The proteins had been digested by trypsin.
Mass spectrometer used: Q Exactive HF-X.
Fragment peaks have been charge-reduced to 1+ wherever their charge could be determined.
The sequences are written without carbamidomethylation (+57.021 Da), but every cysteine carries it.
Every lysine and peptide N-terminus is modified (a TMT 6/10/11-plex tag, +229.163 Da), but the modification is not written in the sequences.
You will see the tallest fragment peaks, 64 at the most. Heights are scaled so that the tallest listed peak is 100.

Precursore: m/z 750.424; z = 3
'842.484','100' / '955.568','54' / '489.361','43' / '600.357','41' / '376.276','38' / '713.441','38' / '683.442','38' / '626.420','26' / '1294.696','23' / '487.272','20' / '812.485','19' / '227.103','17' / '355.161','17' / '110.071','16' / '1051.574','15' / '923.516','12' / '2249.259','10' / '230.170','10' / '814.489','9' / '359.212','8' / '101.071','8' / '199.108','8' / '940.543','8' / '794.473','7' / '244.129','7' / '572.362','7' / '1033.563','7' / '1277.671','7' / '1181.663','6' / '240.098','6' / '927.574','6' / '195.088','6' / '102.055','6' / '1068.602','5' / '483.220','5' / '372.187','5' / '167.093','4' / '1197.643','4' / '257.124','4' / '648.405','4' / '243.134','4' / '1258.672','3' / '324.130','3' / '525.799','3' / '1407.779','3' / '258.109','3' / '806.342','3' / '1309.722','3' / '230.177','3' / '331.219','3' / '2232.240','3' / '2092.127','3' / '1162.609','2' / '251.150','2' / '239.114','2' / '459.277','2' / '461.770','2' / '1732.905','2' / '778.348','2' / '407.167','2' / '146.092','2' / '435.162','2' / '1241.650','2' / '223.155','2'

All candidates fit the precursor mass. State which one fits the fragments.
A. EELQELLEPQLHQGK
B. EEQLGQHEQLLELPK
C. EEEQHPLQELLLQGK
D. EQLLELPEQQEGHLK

Result: D, EQLLELPEQQEGHLK. Number of matched b and y ions: 2 for A, 2 for B, 2 for C and 18 for D.

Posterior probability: 0.99
Labelled peaks:
y1+: 376.276
y2+: 489.361
y3+: 626.420
y4+: 683.442
y5+: 812.485
y6+: 940.543
y7+: 1068.602
y8+: 1197.643
y9+: 1294.696
y10+: 1407.779
b1+: 359.212
b2+: 487.272
b3+: 600.357
b4+: 713.441
b5+: 842.484
b6+: 955.568
b8+: 1181.663
b9+: 1309.722
y5-H2O+: 794.473
y6-NH3+: 923.516
y6-H2O++: 461.770
y7-NH3+: 1051.574
y7-H2O++: 525.799
y9-NH3+: 1277.671
a1+: 331.219
a2+: 459.277
a3+: 572.362
a5+: 814.489
a6+: 927.574
prec+: 2249.259
int GH-CO: 167.093
int GH: 195.088
int PE-CO: 199.108
int HL-CO: 223.155
int PE: 227.103
int EQ-H2O: 240.098
int LE: 243.134
int HL: 251.150
int QQ: 257.124
int EQ: 258.109
int EGH: 324.130
int PEQ: 355.161
int PEQQ: 483.220
immonium Q: 101.071
immonium E: 102.055
immonium H: 110.071
intact tag: 230.170